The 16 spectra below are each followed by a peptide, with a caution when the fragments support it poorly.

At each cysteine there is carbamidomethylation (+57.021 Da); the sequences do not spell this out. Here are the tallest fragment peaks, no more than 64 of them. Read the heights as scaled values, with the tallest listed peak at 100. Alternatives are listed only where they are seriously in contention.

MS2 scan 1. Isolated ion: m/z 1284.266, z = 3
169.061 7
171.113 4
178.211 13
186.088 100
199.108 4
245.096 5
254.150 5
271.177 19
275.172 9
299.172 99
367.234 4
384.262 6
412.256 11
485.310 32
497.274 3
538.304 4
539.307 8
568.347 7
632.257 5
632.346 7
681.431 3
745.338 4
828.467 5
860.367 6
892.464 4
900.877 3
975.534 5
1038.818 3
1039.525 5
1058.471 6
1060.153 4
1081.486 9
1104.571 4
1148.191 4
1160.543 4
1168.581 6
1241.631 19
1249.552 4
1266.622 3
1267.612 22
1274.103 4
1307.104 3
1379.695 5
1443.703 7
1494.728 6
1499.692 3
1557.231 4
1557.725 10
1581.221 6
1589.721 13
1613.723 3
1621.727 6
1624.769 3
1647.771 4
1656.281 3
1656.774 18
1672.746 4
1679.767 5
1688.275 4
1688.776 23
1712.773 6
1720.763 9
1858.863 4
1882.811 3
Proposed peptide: unassigned
Neutral mass: 3849.776 Da

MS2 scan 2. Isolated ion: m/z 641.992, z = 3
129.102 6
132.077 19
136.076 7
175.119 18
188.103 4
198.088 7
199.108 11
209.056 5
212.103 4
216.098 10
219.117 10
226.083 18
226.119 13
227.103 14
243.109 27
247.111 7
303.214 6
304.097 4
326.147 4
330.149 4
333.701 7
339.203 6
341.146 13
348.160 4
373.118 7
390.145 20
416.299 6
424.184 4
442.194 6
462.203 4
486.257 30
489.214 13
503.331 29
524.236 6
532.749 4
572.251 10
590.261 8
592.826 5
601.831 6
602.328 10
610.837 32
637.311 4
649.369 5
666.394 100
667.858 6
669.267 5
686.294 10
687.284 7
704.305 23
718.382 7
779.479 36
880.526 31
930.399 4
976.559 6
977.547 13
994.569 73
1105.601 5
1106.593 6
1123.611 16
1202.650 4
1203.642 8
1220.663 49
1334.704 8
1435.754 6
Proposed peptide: NQM(ox)VTNPENTIYSIKR 99%
Modifications: oxidation on M3
Molecular formula: C81H134N24O28S
Share of listed intensity explained: 87%
Backbone bonds with an ion: 14 of 15
Neutral mass: 1922.954 Da
Fragment assignments: 136.076 immonium Y, 175.119 y1+, 188.103 int(TN-CO), 198.088 int(TN-H2O), 199.108 int(PE-CO), 212.103 int(NP), 216.098 int(TN), 219.117 int(M(ox)V-CO), 226.083 b2-NH3+, 227.103 int(PE), 243.109 b2+, 247.111 int(M(ox)V), 303.214 y2+, 326.147 b3-CH4SO+, 330.149 int(M(ox)VT-H2O), 333.701 y5++, 341.146 int(NPE), 348.160 int(M(ox)VT), 373.118 b3-NH3+, 390.145 b3+, 416.299 y3+, 442.194 int(TNPE), 462.203 int(M(ox)VTN), 489.214 b4+, 503.331 y4+, 572.251 b5-H2O+, 590.261 b5+, 601.831 y10-H2O++, 602.328 y10-NH3++, 610.837 y10++, 649.369 y5-NH3+, 666.394 y5+, 667.858 y11++, 686.294 b6-H2O+, 687.284 b6-NH3+, 704.305 b6+, 718.382 y12++, 779.479 y6+, 880.526 y7+, 930.399 b8+, 976.559 y8-H2O+, 977.547 y8-NH3+, 994.569 y8+, 1105.601 y9-H2O+, 1106.593 y9-NH3+, 1123.611 y9+, 1202.650 y10-H2O+, 1203.642 y10-NH3+, 1220.663 y10+, 1334.704 y11+, 1435.754 y12+

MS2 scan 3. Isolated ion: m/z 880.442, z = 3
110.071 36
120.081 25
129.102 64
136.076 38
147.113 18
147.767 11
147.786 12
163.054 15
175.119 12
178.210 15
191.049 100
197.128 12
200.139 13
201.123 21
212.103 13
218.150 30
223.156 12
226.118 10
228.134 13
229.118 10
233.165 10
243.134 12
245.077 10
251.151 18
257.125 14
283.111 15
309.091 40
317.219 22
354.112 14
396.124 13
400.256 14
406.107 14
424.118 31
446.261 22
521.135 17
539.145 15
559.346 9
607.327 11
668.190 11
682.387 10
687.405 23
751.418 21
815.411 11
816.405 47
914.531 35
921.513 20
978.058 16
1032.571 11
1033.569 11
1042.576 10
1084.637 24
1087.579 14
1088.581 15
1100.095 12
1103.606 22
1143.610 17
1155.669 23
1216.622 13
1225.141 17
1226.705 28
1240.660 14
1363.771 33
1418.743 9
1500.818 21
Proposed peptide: (ac)-M(ox)YSDEIDIIHHAAGLGGIGAIEVAK selected as M+1 99%
Modifications: acetylation on the N-terminus and oxidation on M1
Molecular formula: C116H184N30O38S
Share of listed intensity explained: 52%
Backbone bonds with an ion: 18 of 24
Neutral mass: 2638.304 Da (M+1 peak)
Fragment assignments: 110.071 immonium H, 129.102 y1-H2O+, 136.076 immonium Y, 147.113 y1+, 200.139 y2-H2O+, 201.123 y2-NH3+, 218.150 y2+, 223.156 int(IH-CO), 228.134 int(GLG), 229.118 int(ID), 243.134 int(EI), 245.077 int(DE), 251.151 int(IH), 317.219 y3+, 446.261 y4+, 559.346 y5+, 682.387 y15++, 687.405 y7+, 914.531 y10+, 921.513 y19++, 978.058 y20++, 1033.569 y21-H2O++, 1042.576 y21++, 1084.637 y12+, 1100.095 y22++, 1143.610 y23++, 1155.669 y13+, 1216.622 y24-NH3++, 1225.141 y24++, 1226.705 y14+, 1363.771 y15+, 1500.818 y16+

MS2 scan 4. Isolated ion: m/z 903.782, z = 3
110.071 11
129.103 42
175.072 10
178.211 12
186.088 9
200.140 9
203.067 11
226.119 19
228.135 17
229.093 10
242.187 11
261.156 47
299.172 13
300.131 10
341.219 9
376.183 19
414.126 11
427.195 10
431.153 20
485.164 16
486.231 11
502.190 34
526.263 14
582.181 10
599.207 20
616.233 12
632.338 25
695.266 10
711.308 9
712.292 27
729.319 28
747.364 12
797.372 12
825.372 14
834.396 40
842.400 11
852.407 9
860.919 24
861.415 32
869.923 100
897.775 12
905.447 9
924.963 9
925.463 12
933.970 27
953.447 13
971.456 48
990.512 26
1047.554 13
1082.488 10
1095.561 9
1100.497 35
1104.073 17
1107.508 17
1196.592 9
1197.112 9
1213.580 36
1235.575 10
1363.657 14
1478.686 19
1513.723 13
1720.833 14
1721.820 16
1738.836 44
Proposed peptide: DSNNANILKPQSNVLEHSDQKDNK selected as M+1 90%
Modifications: none
Molecular formula: C111H182N36O43
Share of listed intensity explained: 83%
Backbone bonds with an ion: 16 of 23
Neutral mass: 2708.324 Da (M+1 peak)
Fragment assignments: 110.071 immonium H, 129.103 y1-H2O+, 175.072 a2+, 186.088 int(NA), 200.140 int(NI-CO), 203.067 b2+, 226.119 int(PQ), 228.135 int(NI), 229.093 int(NN), 242.187 int(LK), 261.156 y2+, 299.172 int(ANI), 300.131 int(NNA), 341.219 int(NIL), 376.183 y3+, 414.126 b4-NH3+, 427.195 int(PQSN), 431.153 b4+, 485.164 b5-NH3+, 486.231 y8++, 502.190 b5+, 526.263 int(PQSNV), 599.207 b6-NH3+, 616.233 b6+, 632.338 y5+, 711.308 b7-H2O+, 712.292 b7-NH3+, 729.319 b7+, 747.364 y6+, 825.372 b8-NH3+, 834.396 y7+, 842.400 b8+, 861.415 y15-NH3++, 869.923 y15++, 897.775 precursor-NH3+++, 924.963 y16-H2O++, 925.463 y16-NH3++, 933.970 y16++, 971.456 y8+, 990.512 y17++, 1082.488 y9-H2O+, 1095.561 y19-NH3++, 1100.497 y9+, 1104.073 y19++, 1213.580 y10+, 1513.723 y13+, 1721.820 y15-NH3+, 1738.836 y15+

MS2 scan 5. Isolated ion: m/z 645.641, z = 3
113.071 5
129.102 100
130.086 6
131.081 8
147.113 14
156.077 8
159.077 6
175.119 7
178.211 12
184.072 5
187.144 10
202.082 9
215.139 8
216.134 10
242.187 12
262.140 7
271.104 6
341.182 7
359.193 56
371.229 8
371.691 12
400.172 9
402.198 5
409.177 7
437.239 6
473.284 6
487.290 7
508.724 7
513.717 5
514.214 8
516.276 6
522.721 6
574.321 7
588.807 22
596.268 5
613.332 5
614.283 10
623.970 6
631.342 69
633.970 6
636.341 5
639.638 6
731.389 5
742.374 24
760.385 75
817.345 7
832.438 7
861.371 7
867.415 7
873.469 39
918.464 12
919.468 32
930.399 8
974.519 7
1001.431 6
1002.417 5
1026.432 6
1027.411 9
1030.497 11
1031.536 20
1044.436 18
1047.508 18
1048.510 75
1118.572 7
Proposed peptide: (ac)-GTSDKNN(deam)GSGTLEGSKPDK 45%; else (ac)-GTSDKNNGSGTLEGSKPDK selected as M+1 30%; else (ac)-GTSDKN(deam)NGSGTLEGSKPDK 15%
Neutral mass: 1933.901 Da
Fragment assignments (first sequence): 129.102 y1-H2O+, 130.086 y1-NH3+, 131.081 int(GT-CO), 147.113 y1+, 159.077 int(GT), 184.072 int(GSG-H2O), 187.144 int(TL-CO), 202.082 int(GSG), 215.139 int(TL), 216.134 int(SK), 262.140 y2+, 341.182 y3-H2O+, 359.193 y3+, 371.691 y7-H2O++, 402.198 int(EGSK), 437.239 y8++, 487.290 y4+, 514.214 b5-NH3+, 516.276 y10++, 522.721 b11-H2O++, 574.321 y5+, 613.332 y6-H2O+, 631.342 y6+, 639.638 precursor-H2O+++, 742.374 y7-H2O+, 760.385 y7+, 873.469 y8+, 974.519 y9+, 1031.536 y10+, 1118.572 y11+

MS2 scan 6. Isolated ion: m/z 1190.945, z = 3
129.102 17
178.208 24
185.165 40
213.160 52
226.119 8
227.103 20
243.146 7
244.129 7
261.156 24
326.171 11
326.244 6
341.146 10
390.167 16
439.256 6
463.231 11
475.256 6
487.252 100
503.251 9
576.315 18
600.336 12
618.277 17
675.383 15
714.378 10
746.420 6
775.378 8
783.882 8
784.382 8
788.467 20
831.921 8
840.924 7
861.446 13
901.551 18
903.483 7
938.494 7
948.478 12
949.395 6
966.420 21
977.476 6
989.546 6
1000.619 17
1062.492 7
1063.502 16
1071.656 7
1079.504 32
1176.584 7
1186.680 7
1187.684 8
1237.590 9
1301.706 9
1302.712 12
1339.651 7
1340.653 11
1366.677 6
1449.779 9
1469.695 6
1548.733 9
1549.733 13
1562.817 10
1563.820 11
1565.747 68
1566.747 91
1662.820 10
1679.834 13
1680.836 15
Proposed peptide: VILPLDHIVADDFNKNSIPEYIDSFNIPENK selected as M+1 50%; else VILPLDHIVADDFNKN(deam)SIPEYIDSFNIPENK 20%; else VILPLDHIVADDFN(deam)KNSIPEYIDSFNIPENK 20%
Neutral mass: 3569.813 Da (M+1 peak)
Fragment assignments (first sequence): 129.102 y1-H2O+, 185.165 a2+, 213.160 b2+, 227.103 int(PE), 243.146 y2-H2O+, 244.129 y4++, 261.156 y2+, 326.171 int(PLD), 326.244 b3+, 341.146 int(PEN), 390.167 int(PEY), 439.256 int(LPLD), 463.231 int(PLDH), 487.252 y4+, 503.251 int(IPEY), 576.315 int(PLDHI), 600.336 y5+, 618.277 int(PEYID), 675.383 int(PLDHIV), 714.378 y6+, 788.467 b7+, 861.446 y7+, 901.551 b8+, 948.478 y8+, 1000.619 b9+, 1063.502 y9+, 1071.656 b10+, 1176.584 y10+, 1186.680 b11+, 1187.684 b11+ isotope, 1301.706 b12+, 1302.712 b12+ isotope, 1339.651 y11+, 1340.653 y11+ isotope, 1548.733 y13-NH3+, 1549.733 y13-NH3+ isotope, 1562.817 b14+, 1563.820 b14+ isotope, 1565.747 y13+, 1566.747 y13+ isotope

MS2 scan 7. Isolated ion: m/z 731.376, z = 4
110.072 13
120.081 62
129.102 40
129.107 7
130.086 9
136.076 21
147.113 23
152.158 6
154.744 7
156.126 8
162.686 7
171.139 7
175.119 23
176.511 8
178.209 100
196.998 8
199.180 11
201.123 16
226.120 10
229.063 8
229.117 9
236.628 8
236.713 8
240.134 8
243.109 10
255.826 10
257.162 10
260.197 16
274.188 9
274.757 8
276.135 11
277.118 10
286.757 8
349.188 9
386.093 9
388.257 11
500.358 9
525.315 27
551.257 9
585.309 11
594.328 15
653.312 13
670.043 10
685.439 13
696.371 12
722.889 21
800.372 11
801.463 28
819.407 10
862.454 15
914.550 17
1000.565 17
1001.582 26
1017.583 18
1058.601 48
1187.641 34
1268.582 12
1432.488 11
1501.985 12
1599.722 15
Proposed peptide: unidentified
Neutral mass: 2921.475 Da

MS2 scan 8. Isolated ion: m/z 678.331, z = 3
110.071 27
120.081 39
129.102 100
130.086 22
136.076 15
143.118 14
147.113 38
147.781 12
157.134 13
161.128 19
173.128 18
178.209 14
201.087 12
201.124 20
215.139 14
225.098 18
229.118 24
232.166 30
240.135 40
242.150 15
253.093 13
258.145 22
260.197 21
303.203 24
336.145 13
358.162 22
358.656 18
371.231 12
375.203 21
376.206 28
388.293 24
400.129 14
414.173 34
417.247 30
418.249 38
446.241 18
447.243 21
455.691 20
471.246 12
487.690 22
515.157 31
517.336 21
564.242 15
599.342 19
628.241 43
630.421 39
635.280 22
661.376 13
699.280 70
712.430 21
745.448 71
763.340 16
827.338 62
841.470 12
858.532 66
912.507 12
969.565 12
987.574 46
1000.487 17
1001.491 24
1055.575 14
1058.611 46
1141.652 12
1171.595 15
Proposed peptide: N(deam)M(ox)HDLAQM(ox)AEIDLEKIK selected as M+1 99%
Modifications: deamidation on N1, oxidation on M2 and oxidation on M8
Molecular formula: C85H142N22O31S2
Share of listed intensity explained: 65%
Backbone bonds with an ion: 14 of 16
Neutral mass: 2031.971 Da (M+1 peak)
Fragment assignments: 110.071 immonium H, 129.102 y1-H2O+, 130.086 y1-NH3+, 147.113 y1+, 201.087 int(AE), 201.124 int(DL-CO), 225.098 int(HD-CO), 229.118 int(DL), 240.135 int(EK-H2O), 253.093 int(HD), 258.145 int(EK), 260.197 y2+, 358.162 int(EID), 371.231 int(LEK), 388.293 y3+, 400.129 b3+, 414.173 b7++, 471.246 int(EIDL), 487.690 b8++, 515.157 b4+, 517.336 y4+, 564.242 b5-CH4SO+, 628.241 b5+, 630.421 y5+, 635.280 b6-CH4SO+, 699.280 b6+, 745.448 y6+, 763.340 b7-CH4SO+, 827.338 b7+, 858.532 y7+, 969.565 y8-H2O+, 987.574 y8+, 1058.611 y9+, 1141.652 y10-CH4SO+

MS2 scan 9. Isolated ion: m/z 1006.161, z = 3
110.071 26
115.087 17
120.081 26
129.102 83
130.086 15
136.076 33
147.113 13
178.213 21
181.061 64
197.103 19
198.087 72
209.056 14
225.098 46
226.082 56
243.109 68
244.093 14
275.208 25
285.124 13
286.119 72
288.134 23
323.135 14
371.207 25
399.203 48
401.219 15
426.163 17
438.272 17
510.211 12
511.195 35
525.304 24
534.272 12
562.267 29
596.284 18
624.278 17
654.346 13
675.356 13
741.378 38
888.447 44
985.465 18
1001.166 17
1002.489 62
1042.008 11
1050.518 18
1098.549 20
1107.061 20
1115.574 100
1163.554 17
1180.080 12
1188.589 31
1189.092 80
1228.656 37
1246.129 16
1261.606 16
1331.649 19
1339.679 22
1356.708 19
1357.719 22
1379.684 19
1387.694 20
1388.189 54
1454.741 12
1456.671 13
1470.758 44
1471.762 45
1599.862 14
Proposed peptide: no confident match
Neutral mass: 3015.461 Da

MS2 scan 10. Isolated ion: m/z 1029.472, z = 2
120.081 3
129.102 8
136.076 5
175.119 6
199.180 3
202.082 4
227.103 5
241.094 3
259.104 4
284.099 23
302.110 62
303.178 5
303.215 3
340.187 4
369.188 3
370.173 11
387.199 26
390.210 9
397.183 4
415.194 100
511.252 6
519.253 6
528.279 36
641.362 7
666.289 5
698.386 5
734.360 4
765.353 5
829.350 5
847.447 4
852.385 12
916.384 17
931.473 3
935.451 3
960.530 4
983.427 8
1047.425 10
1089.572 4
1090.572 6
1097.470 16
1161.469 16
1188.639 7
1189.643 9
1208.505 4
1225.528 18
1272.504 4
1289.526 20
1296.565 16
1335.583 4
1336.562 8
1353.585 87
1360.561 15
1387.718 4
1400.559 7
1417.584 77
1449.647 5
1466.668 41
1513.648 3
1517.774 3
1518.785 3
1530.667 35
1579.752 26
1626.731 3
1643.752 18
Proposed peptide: (ac)-GSN(deam)ILLGAQNMSYM(ox)ESGAR 99%
Modifications: acetylation on the N-terminus, deamidation on N3 and oxidation on M14
Molecular formula: C84H136N24O32S2
Share of listed intensity explained: 56%
Backbone bonds with an ion: 14 of 18
Neutral mass: 2056.929 Da
Fragment assignments: 136.076 immonium Y, 175.119 y1+, 303.178 y3+, 390.210 y4+, 519.253 y5+, 666.289 y6+, 765.353 y7-CH4SO+, 829.350 y7+, 852.385 y8-CH4SO+, 916.384 y8+, 983.427 y9-CH4SO+, 1047.425 y9+, 1097.470 y10-CH4SO+, 1161.469 y10+, 1225.528 y11-CH4SO+, 1272.504 y11-NH3+, 1289.526 y11+, 1296.565 y12-CH4SO+, 1353.585 y13-CH4SO+, 1360.561 y12+, 1400.559 y13-NH3+, 1417.584 y13+, 1466.668 y14-CH4SO+, 1513.648 y14-NH3+, 1530.667 y14+, 1579.752 y15-CH4SO+, 1626.731 y15-NH3+, 1643.752 y15+

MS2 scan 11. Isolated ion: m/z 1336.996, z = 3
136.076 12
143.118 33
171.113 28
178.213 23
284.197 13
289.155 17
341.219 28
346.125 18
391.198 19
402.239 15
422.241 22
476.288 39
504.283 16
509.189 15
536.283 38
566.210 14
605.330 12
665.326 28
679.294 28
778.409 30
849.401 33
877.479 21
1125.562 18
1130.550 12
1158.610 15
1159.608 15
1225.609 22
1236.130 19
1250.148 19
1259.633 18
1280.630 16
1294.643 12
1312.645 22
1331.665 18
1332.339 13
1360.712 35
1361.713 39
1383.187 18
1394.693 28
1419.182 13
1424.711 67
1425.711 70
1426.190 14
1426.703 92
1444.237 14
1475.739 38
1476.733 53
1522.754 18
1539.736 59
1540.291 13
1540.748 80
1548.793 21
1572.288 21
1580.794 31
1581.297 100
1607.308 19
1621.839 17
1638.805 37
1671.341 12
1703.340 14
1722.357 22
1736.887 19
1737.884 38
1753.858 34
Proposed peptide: no peptide assigned
Neutral mass: 4007.966 Da

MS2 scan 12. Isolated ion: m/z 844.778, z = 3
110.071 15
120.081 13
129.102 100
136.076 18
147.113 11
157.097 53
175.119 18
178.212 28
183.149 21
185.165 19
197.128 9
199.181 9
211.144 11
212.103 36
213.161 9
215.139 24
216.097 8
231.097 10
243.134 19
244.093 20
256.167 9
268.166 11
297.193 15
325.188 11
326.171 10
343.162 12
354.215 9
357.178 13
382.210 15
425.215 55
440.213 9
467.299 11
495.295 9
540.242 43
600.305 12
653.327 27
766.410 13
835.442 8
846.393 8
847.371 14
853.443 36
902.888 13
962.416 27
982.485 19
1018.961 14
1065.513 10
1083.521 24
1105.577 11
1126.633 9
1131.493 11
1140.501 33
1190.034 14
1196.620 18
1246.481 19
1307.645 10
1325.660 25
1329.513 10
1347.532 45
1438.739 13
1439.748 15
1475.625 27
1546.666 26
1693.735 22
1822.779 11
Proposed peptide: GGPLGLLENDKIELTESLIN(deam)SYR 99%
Modifications: deamidation on N20
Molecular formula: C111H182N28O39
Share of listed intensity explained: 37%
Backbone bonds with an ion: 14 of 22
Neutral mass: 2531.312 Da
Fragment assignments: 136.076 immonium Y, 175.119 y1+, 212.103 b3+, 268.166 int(GPL), 297.193 a4+, 325.188 b4+, 354.215 a5+, 357.178 int(LEN), 382.210 b5+, 425.215 y3+, 467.299 a6+, 495.295 b6+, 540.242 y4+, 653.327 y5+, 766.410 y6+, 853.443 y7+, 982.485 y8+, 1065.513 y9-H2O+, 1196.620 y10+, 1307.645 y11-H2O+, 1325.660 y11+, 1438.739 y12+, 1439.748 y12+ isotope

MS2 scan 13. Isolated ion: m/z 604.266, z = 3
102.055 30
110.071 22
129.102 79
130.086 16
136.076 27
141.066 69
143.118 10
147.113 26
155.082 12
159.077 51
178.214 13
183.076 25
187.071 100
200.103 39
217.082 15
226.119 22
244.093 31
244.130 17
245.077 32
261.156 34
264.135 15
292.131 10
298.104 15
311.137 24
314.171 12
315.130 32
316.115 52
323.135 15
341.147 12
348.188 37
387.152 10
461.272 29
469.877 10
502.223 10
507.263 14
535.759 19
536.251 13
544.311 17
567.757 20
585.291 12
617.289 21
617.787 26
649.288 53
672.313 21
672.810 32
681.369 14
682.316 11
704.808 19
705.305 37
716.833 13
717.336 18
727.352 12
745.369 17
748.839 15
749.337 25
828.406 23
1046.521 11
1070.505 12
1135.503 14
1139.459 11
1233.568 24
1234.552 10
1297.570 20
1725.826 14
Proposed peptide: ADQAQYNQM(ox)HM(ox)LSNK 99%
Modifications: oxidation on M9 and oxidation on M11
Molecular formula: C73H115N23O27S2
Share of listed intensity explained: 58%
Backbone bonds with an ion: 9 of 14
Neutral mass: 1809.776 Da
Fragment assignments: 110.071 immonium H, 129.102 y1-H2O+, 130.086 y1-NH3+, 136.076 immonium Y, 147.113 y1+, 159.077 a2+, 187.071 b2+, 244.130 y2-NH3+, 261.156 y2+, 298.104 b3-NH3+, 315.130 b3+, 348.188 y3+, 461.272 y4+, 502.223 y8-NH3++, 535.759 y9-CH4SO++, 536.251 y9-CH4SO++ isotope, 544.311 y5-CH4SO+, 567.757 y9++, 617.289 y10-CH4SO++, 617.787 y10-CH4SO++ isotope, 649.288 y10++, 681.369 y6-CH4SO+, 704.808 y11-NH3++, 716.833 y12-CH4SO++, 717.336 y12-CH4SO++ isotope, 727.352 y6-H2O+, 745.369 y6+, 748.839 y12++, 749.337 y12++ isotope, 828.406 y7-CH4SO+, 1070.505 y9-CH4SO+, 1233.568 y10-CH4SO+, 1234.552 y10-CH4SO+ isotope, 1297.570 y10+

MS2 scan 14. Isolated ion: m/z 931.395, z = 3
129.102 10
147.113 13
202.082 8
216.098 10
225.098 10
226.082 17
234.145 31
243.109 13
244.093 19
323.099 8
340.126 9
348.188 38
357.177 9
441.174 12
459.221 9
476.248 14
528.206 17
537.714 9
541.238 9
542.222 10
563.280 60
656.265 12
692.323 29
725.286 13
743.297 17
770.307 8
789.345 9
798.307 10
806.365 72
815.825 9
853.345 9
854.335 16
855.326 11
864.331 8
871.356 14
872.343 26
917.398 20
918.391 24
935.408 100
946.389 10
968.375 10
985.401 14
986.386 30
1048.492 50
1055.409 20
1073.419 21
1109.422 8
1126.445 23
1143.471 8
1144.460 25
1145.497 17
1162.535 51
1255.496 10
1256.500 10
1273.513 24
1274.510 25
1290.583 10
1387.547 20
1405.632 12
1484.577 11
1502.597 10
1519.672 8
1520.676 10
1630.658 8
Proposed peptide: unassigned
Neutral mass: 2791.163 Da

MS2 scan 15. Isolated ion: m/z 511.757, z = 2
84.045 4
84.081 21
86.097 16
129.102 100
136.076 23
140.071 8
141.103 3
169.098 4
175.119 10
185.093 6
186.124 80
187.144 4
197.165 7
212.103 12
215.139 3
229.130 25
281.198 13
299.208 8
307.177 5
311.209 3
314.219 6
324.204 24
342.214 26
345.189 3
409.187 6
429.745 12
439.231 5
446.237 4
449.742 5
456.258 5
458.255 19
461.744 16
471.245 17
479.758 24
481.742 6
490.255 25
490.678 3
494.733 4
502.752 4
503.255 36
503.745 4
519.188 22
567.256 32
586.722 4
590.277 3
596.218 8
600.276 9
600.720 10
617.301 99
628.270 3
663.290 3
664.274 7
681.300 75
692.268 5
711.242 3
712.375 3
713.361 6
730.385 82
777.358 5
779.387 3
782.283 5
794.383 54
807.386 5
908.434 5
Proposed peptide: (ac)-GKLNGTSM(ox)R selected as M+1 90%
Modifications: acetylation on the N-terminus and oxidation on M8
Molecular formula: C40H72N14O15S
Share of listed intensity explained: 45%
Backbone bonds with an ion: 6 of 8
Neutral mass: 1021.499 Da (M+1 peak)
Fragment assignments: 84.081 immonium K-NH3, 86.097 immonium L/I, 175.119 y1+, 345.189 y3-CH4SO+, 409.187 y3+, 429.745 y8-CH4SO++, 446.237 y4-CH4SO+, 461.744 y8++, 503.255 y5-CH4SO+, 567.256 y5+, 617.301 y6-CH4SO+, 663.290 y6-H2O+, 664.274 y6-NH3+, 681.300 y6+, 730.385 y7-CH4SO+, 777.358 y7-NH3+, 794.383 y7+

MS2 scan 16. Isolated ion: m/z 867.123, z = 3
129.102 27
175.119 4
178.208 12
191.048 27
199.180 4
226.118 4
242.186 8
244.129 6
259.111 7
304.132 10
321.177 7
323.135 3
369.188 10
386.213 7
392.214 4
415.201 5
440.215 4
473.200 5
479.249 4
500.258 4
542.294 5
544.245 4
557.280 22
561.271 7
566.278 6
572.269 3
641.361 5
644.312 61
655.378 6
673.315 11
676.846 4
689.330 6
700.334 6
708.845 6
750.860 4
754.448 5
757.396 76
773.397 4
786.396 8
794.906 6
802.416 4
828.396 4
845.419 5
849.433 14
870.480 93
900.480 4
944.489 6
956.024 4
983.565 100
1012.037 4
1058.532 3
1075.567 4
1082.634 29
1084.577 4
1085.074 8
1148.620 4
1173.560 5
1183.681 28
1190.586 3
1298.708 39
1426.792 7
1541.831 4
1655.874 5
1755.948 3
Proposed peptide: (ac)-M(ox)LKEQ(deam)GVVNDKDTVIIISGNPNR 90%
Modifications: acetylation on the N-terminus, oxidation on M1 and deamidation on Q5
Molecular formula: C110H187N31O39S
Share of listed intensity explained: 71%
Backbone bonds with an ion: 17 of 22
Neutral mass: 2598.347 Da
Fragment assignments: 175.119 y1+, 242.186 int(LK), 244.129 int(DK), 369.188 y3-NH3+, 386.213 y3+, 473.200 int(NDKD), 500.258 y4+, 557.280 y5+, 644.312 y6+, 689.330 b5+, 700.334 b12-NH3++, 708.845 b12++, 750.860 b13-NH3++, 757.396 y7+, 845.419 b7+, 870.480 y8+, 944.489 b8+, 956.024 y18++, 983.565 y9+, 1012.037 y19-NH3++, 1058.532 b9+, 1082.634 y10+, 1085.074 y20++, 1173.560 b10+, 1183.681 y11+, 1298.708 y12+, 1426.792 y13+, 1541.831 y14+, 1655.874 y15+

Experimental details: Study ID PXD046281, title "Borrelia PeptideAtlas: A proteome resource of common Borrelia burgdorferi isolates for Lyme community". Species sampled: Borreliella burgdorferi. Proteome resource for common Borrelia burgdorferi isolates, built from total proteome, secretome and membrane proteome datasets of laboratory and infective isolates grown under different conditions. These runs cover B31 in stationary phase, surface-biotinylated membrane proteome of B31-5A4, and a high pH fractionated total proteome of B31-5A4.